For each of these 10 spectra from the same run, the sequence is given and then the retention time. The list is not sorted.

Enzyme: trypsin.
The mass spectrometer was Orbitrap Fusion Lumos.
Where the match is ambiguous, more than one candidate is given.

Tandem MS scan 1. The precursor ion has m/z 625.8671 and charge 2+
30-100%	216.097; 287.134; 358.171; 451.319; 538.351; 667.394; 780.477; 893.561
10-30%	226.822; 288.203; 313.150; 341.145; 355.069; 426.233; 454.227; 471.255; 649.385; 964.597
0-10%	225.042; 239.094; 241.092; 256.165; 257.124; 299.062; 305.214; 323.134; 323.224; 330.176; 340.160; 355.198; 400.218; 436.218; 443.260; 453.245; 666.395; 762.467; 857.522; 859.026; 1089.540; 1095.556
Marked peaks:
| m/z | ion |
|---|---|
| 216.097 | b2 |
| 256.165 | int AAL |
| 257.124 | int NAA |
| 287.134 | b3 |
| 305.214 | cleaved tag |
| 330.176 | a4 |
| 340.160 | b4-H2O |
| 341.145 | b4-NH3 |
| 358.171 | b4 |
| 443.260 | a5 |
| 451.319 | y1 |
| 453.245 | b5-H2O |
| 454.227 | b5-NH3 |
| 471.255 | b5 |
| 538.351 | y2 |
| 649.385 | y3-H2O |
| 667.394 | y3 |
| 762.467 | y4-H2O |
| 780.477 | y4 |
| 893.561 | y5 |
| 964.597 | y6 |
Top hit: TNAALIESK(tmtpro) (near certain, 99%)
Eluted at 46.0 min

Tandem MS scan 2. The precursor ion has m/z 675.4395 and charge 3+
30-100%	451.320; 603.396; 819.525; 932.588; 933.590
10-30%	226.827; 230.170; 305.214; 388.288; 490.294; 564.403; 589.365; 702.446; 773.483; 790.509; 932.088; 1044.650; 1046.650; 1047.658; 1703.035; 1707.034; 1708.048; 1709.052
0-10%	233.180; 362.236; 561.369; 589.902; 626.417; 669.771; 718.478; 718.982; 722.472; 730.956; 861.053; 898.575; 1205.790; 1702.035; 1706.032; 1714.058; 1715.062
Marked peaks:
| m/z | ion |
|---|---|
| 305.214 | cleaved tag |
| 362.236 | b1 |
| 451.320 | y1 |
| 490.294 | b2 |
| 561.369 | a3 |
| 564.403 | y2 |
| 589.365 | b3 |
| 603.396 | b6^2+ |
| 626.417 | y6^2+ |
| 702.446 | b4 |
| 718.478 | y8^2+ |
| 718.982 | y8^2+ isotope |
| 722.472 | y4 |
| 730.956 | b9^2+ |
| 773.483 | b5 |
| 819.525 | y5 |
| 1205.790 | b6 |
Top hit: (tmtpro)-GQVLAK(tmtpro)PGTIK(tmtpro) (near certain, 99%)
Eluted at 57.7 min

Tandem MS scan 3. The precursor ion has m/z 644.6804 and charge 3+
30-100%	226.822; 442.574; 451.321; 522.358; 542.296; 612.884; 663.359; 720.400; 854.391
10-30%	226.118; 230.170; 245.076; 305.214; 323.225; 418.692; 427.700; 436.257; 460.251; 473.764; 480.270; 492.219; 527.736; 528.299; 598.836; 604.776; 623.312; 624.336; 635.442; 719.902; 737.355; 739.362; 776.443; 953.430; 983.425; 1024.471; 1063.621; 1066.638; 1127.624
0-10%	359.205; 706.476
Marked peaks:
| m/z | ion |
|---|---|
| 305.214 | cleaved tag |
| 436.257 | b1 |
| 451.321 | y1 |
| 522.358 | y2 |
| 624.336 | b3 |
| 635.442 | y3 |
| 706.476 | y4 |
| 739.362 | b4 |
| 854.391 | b5 |
| 983.425 | b6 |
Top hit: (tmtpro)-MSTDDEAATAIAK(tmtpro) (near certain, 99%)
Eluted at 57.3 min

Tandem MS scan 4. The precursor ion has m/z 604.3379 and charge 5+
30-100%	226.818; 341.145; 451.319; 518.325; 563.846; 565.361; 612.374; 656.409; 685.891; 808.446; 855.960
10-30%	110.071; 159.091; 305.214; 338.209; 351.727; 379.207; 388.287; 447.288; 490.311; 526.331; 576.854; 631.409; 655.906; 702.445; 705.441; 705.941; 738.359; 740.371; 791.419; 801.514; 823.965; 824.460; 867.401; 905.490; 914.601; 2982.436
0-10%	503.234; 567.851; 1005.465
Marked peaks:
| m/z | ion |
|---|---|
| 110.071 | immonium H |
| 159.091 | immonium W |
| 305.214 | cleaved tag |
| 341.145 | int PAGD |
| 447.288 | b2 |
| 451.319 | y1 |
| 518.325 | b3 |
| 526.331 | b8^2+ |
| 565.361 | y2 |
| 567.851 | b9-H2O^2+ |
| 576.854 | b9^2+ |
| 612.374 | b10^2+ |
| 631.409 | b4 |
| 685.891 | b11^2+ |
| 702.445 | b5 |
| 791.419 | y4-NH3 |
| 801.514 | b6 |
| 808.446 | y4 |
| 855.960 | b15^2+ |
| 905.490 | b16^2+ |
| 914.601 | b7 |
Top hit: (tmtpro)-AAAIAVIHTAM(ox)PAGDVWTIDQNK(tmtpro) (very likely, 90%)
Eluted at 79.2 min

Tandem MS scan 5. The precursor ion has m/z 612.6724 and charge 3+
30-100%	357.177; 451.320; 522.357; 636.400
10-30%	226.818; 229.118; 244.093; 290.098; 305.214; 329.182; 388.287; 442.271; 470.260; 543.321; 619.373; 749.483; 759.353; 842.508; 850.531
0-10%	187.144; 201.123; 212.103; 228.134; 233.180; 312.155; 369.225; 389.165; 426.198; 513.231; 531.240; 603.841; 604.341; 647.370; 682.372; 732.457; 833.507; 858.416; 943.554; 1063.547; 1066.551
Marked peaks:
| m/z | ion |
|---|---|
| 201.123 | a2 |
| 228.134 | int VQ |
| 229.118 | b2 |
| 244.093 | int DQ |
| 290.098 | int SSD |
| 305.214 | cleaved tag |
| 329.182 | a3 |
| 357.177 | b3 |
| 389.165 | int SSDV |
| 451.320 | y1 |
| 470.260 | b4 |
| 522.357 | y2 |
| 619.373 | y3-NH3 |
| 636.400 | y3 |
| 732.457 | y4-NH3 |
| 749.483 | y4 |
| 759.353 | b7 |
| 833.507 | y5-NH3 |
| 850.531 | y5 |
| 858.416 | b8 |
Top hit: IDQLSSDVQTLNAK(tmtpro) (near certain, 99%)
Eluted at 57.8 min

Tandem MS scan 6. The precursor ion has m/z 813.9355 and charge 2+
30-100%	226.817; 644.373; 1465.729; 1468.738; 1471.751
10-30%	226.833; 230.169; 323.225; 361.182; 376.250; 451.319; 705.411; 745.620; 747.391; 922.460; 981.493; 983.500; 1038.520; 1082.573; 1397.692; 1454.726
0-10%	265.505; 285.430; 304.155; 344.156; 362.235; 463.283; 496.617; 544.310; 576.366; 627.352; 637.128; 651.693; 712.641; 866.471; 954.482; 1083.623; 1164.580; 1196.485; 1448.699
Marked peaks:
| m/z | ion |
|---|---|
| 344.156 | y3-NH3 |
| 361.182 | y3 |
| 362.235 | b1 |
| 463.283 | b2 |
| 576.366 | b3 |
| 627.352 | y6-NH3 |
| 644.373 | y6 |
| 705.411 | b4 |
| 922.460 | y8 |
| 983.500 | b6 |
| 1082.573 | b7 |
| 1164.580 | y10 |
Top hit: (tmtpro)-GTIEYN(deam)VALGER (near certain, 99%)
Eluted at 63.1 min

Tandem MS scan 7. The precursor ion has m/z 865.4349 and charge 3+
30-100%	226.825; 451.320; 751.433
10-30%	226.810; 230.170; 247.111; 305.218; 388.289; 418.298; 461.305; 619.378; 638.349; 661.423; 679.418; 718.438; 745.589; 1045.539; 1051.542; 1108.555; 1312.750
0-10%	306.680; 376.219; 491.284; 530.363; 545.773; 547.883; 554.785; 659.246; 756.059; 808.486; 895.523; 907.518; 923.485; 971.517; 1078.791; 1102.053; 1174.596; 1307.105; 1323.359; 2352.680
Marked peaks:
| m/z | ion |
|---|---|
| 247.111 | y2 |
| 305.218 | cleaved tag |
| 491.284 | b2 |
| 638.349 | b3 |
| 661.423 | int DIK(tmtpro) |
| 679.418 | y3 |
| 751.433 | b4 |
| 808.486 | int FDIK(tmtpro) |
| 907.518 | y5 |
| 923.485 | b6 |
| 1051.542 | b7 |
| 1108.555 | b8 |
| 1174.596 | b16^2+ |
Top hit: (tmtpro)-GEFIDGQGSEESFDIK(tmtpro)PM (near certain, 99%)
Eluted at 80.4 min

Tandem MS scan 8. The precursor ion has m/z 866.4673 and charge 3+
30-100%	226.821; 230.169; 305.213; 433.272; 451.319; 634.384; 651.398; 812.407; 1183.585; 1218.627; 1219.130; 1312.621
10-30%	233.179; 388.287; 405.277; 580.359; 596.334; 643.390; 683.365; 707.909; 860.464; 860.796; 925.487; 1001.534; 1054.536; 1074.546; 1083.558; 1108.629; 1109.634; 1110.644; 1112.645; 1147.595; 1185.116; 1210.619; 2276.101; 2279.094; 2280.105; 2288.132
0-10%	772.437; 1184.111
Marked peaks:
| m/z | ion |
|---|---|
| 305.213 | cleaved tag |
| 405.277 | a1 |
| 433.272 | b1 |
| 451.319 | y1 |
| 580.359 | y2 |
| 596.334 | b2 |
| 643.390 | y5^2+ |
| 651.398 | y3 |
| 683.365 | b3 |
| 707.909 | y6^2+ |
| 772.437 | y7^2+ |
| 812.407 | b4 |
| 860.464 | parent-H2O^3+ |
| 860.796 | parent-NH3^3+ |
| 925.487 | b5 |
| 1001.534 | y11^2+ |
| 1054.536 | b6 |
| 1074.546 | y12-NH3^2+ |
| 1183.585 | b7 |
| 1312.621 | b8 |
Top hit: (tmtpro)-QYSELEEEW(ox)K(tmtpro)AEK(tmtpro) (very likely, 90%)
Eluted at 56.6 min

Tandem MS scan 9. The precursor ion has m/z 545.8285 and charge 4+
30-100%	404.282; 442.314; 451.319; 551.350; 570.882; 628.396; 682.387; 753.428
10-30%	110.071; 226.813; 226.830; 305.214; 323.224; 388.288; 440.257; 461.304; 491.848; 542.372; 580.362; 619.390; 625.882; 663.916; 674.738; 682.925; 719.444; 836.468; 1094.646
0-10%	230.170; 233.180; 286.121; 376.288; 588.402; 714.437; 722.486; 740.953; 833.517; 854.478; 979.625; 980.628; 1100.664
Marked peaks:
| m/z | ion |
|---|---|
| 305.214 | cleaved tag |
| 376.288 | a1 |
| 404.282 | b1 |
| 442.314 | y2^2+ |
| 451.319 | y1 |
| 491.848 | y3^2+ |
| 542.372 | y4^2+ |
| 551.350 | b2 |
| 570.882 | y5^2+ |
| 619.390 | y6-H2O^2+ |
| 628.396 | y6^2+ |
| 663.916 | y7^2+ |
| 682.387 | b3 |
| 714.437 | y8^2+ |
| 740.953 | y9-H2O^2+ |
| 753.428 | b4 |
| 836.468 | b5-H2O |
| 854.478 | b5 |
Top hit: (tmtpro)-VFMATAN(deam)GTVK(tmtpro)K(tmtpro) (near certain, 99%)
Eluted at 65.0 min

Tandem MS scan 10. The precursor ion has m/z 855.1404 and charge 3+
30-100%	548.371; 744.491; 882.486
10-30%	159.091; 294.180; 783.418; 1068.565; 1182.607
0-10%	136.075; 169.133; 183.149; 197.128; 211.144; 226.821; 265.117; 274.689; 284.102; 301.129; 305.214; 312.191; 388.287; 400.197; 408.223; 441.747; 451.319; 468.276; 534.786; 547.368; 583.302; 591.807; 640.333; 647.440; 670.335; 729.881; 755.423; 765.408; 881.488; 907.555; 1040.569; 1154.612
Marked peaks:
| m/z | ion |
|---|---|
| 136.075 | immonium Y |
| 159.091 | immonium W |
| 169.133 | int PV-CO |
| 183.149 | int PI-CO |
| 197.128 | int PV |
| 211.144 | int PI |
| 265.117 | int TY |
| 274.689 | y2^2+ |
| 294.180 | int PVP |
| 301.129 | int WN |
| 305.214 | cleaved tag |
| 312.191 | int PIT |
| 400.197 | int VWN |
| 451.319 | y1 |
| 468.276 | b1 |
| 548.371 | y2 |
| 583.302 | b2 |
| 647.440 | y3 |
| 670.335 | b3 |
| 744.491 | y4 |
| 755.423 | a4 |
| 765.408 | b4-H2O |
| 783.418 | b4 |
| 882.486 | b5 |
| 907.555 | y5 |
| 1040.569 | a6 |
| 1068.565 | b6 |
| 1154.612 | a7 |
| 1182.607 | b7 |
Top hit: (tmtpro)-YDSIVWNPITYYPVPK(tmtpro) (near certain, 99%)
Eluted at 89.2 min